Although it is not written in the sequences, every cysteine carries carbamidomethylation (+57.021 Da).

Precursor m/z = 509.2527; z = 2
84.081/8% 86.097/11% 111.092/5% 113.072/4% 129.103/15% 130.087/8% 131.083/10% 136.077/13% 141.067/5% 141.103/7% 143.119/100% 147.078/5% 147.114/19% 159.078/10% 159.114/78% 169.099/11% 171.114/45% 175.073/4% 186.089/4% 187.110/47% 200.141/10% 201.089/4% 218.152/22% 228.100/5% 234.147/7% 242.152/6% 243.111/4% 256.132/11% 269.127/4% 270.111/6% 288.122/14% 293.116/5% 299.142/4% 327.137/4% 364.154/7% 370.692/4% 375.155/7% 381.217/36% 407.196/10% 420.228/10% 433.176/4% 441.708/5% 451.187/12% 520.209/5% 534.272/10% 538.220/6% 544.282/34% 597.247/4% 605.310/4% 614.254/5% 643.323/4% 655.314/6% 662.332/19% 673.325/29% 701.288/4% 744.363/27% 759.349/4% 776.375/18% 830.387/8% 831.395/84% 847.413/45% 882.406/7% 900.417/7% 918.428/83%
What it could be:
  VSSAEYYAK (99%)
Precursor mass error: +9.2 ppm
Intensity explained: 64%
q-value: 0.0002
Protein match: Large ribosomal subunit protein uL13A (RPL16A, P26784)
Location: 162-170
Neutral mass: 1016.491 Da
Stretches of unproven order: none
Marked peaks:
| m/z | ion |
|---|---|
| 84.08 | imm. K-17 |
| 129.10 | y_1-18 |
| 130.09 | y_1-17 |
| 131.08 | int. SA-28 |
| 136.08 | imm. Y |
| 141.07 | int. SA-18 |
| 147.08 | int. SS-28 |
| 147.11 | y_1 |
| 159.08 | int. SA |
| 159.11 | a_2 |
| 169.10 | b_2-18 |
| 175.07 | int. SS |
| 187.11 | b_2 |
| 200.14 | y_2-18 |
| 201.09 | int. AE |
| 218.15 | y_2 |
| 256.13 | b_3-18 |
| 270.11 | int. SAE-18 |
| 288.12 | int. SAE |
| 293.12 | int. EY |
| 299.14 | int. YY-28 |
| 327.14 | int. YY |
| 364.15 | int. AEY |
| 375.16 | int. SSAE |
| 381.22 | y_3 |
| 407.20 | y_7-18^2 |
| 451.19 | int. SAEY |
| 544.28 | y_4 |
| 655.31 | y_5-18 |
| 673.33 | y_5 |
| 744.36 | y_6 |
| 831.40 | y_7 |
| 900.42 | y_8-18 |
| 918.43 | y_8 |

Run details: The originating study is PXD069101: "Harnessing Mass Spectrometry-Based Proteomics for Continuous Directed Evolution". Source species: Saccharomyces cerevisiae. The sample: method: nano C18 LC, Orbitrap Fusion DDA, label-free. The digesting enzyme was trypsin. Fragmentation was carried out by HCD.